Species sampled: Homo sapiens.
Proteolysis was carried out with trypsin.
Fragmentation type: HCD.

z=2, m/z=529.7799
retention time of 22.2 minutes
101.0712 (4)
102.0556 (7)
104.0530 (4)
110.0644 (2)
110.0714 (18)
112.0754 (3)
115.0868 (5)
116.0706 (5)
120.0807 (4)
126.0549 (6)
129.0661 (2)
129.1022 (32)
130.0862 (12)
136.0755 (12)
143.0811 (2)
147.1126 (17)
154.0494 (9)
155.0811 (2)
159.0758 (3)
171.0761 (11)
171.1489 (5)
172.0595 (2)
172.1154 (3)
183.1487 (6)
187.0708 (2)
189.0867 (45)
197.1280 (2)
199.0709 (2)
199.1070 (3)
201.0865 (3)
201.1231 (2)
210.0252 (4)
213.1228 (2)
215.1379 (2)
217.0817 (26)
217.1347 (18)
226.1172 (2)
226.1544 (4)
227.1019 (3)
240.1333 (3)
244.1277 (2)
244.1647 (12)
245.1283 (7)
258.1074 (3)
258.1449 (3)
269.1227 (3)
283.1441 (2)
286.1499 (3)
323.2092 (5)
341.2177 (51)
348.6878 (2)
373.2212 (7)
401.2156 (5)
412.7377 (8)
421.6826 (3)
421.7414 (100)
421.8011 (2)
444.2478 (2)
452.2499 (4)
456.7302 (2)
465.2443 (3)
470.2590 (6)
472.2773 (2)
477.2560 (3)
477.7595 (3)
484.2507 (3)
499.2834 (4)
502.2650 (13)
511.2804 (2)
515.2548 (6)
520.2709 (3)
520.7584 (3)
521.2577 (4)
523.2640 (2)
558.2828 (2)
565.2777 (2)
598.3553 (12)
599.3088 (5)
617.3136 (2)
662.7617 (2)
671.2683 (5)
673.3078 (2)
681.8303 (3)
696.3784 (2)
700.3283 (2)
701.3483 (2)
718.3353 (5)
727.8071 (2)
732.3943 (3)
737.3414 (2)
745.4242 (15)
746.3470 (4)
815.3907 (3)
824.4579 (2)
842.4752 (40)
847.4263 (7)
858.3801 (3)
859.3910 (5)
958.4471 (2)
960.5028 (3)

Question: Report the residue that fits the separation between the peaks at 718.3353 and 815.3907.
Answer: Observed difference: 97.0554. Matching residue: proline (P). Residue mass: 97.0528.

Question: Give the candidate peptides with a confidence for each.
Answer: SEPFKEPPK [99%]

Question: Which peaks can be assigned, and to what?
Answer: 421.7414 -> y7^2+, 341.2177 -> y3, 189.0867 -> a2, 842.4752 -> y7, 129.1022 -> y1-18, 217.0817 -> b2, 217.1347 -> PF-28 internal, 147.1126 -> y1, 745.4242 -> y6, 502.2650 -> EPFK internal, 244.1647 -> y2, 598.3553 -> y5, 130.0862 -> y1-17, 412.7377 -> y7-18^2+, 102.0556 -> imm. E, 373.2212 -> PFK internal, 245.1283 -> PF internal, 470.2590 -> y4, 323.2092 -> y3-18, 718.3353 -> b6, 226.1544 -> y2-18, 120.0807 -> imm. F, 452.2499 -> y4-18, 815.3907 -> b7, 258.1449 -> KE internal, 240.1333 -> KE-18 internal, 286.1499 -> b5-18^2+, 199.1070 -> EP-28 internal, 477.7595 -> y8-18^2+ 13C, 477.2560 -> y8-18^2+, 227.1019 -> EP internal, 824.4579 -> y7-18, 199.0709 -> b2-18, 456.7302 -> b8^2+, 700.3283 -> b6-18

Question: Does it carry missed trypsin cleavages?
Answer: The number of missed sites is 1: after K5.

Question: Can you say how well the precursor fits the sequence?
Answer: Computed m/z 529.7795, giving +0.8 ppm error.

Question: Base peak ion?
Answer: The ion at m/z 421.7414 is y7^2+, corresponding to the last 7 residues (PFKEPPK), charge 2+.

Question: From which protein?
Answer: Microtubule-associated protein 6 (MAP6, Q96JE9), residues 365 to 373.